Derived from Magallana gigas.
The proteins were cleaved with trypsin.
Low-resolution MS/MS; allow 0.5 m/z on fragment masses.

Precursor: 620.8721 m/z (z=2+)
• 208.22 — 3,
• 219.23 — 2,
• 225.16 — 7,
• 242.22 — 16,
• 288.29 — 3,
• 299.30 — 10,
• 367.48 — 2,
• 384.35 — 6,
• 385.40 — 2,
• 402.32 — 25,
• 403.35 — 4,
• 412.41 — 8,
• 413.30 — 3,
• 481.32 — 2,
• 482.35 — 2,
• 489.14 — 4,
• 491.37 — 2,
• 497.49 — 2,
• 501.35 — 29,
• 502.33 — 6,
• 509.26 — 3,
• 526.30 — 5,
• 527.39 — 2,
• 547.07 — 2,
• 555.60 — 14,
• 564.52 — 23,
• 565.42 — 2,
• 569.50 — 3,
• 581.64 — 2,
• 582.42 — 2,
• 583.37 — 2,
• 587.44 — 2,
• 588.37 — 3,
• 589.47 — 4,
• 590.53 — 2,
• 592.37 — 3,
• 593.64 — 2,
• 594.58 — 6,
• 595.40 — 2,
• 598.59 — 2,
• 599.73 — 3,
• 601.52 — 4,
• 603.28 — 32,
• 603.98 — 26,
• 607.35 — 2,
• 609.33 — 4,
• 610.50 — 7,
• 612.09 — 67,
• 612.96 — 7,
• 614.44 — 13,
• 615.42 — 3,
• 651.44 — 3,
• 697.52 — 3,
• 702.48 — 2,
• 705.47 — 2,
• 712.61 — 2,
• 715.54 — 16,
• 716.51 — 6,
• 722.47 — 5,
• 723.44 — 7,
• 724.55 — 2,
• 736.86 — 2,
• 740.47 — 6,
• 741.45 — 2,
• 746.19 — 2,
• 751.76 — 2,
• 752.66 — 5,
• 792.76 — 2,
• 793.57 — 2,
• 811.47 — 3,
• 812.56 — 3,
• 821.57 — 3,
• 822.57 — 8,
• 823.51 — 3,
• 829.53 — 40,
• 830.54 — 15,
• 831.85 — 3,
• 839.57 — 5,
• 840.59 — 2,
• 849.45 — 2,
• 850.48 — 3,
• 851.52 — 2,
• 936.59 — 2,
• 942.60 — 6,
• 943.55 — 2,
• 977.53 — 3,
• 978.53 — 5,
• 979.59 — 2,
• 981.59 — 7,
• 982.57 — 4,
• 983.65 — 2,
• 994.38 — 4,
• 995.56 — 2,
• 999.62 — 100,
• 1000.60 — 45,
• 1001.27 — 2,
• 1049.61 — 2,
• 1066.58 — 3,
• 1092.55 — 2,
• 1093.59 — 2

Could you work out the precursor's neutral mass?
Evaluating 2 × (m/z − 1.00728) gives 1239.730 Da.

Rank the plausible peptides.
IQGLNTLVNLR 99%

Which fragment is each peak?
225.16 is b2-NH3, 242.22 is b2, 288.29 is y2, 299.30 is b3, 402.32 is y3, 403.35 is y3 isotope, 412.41 is b4, 413.30 is b4 isotope, 501.35 is y4, 502.33 is y4 isotope, 509.26 is b5-NH3, 526.30 is b5, 527.39 is b5 isotope, 555.60 is y10-H2O^2, 564.52 is y10^2, 609.33 is b6-H2O, 612.09 is precursor-H2O^2, 614.44 is y5, 615.42 is y5 isotope, 697.52 is y6-H2O, 715.54 is y6, 716.51 is y6 isotope, 722.47 is b7-H2O, 723.44 is b7-NH3, 724.55 is b7-NH3 isotope, 740.47 is b7, 741.45 is b7 isotope, 812.56 is y7-NH3, 821.57 is b8-H2O, 822.57 is b8-NH3, 823.51 is b8-NH3 isotope, 829.53 is y7, 830.54 is y7 isotope, 839.57 is b8, 840.59 is b8 isotope, 942.60 is y8, 943.55 is y8 isotope, 999.62 is y9, 1000.60 is y9 isotope

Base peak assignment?
The ion observed at m/z 999.62 is y9. It represents the last 9 residues (GLNTLVNLR), charge 1+.

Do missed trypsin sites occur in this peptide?
Missed cleavages: none.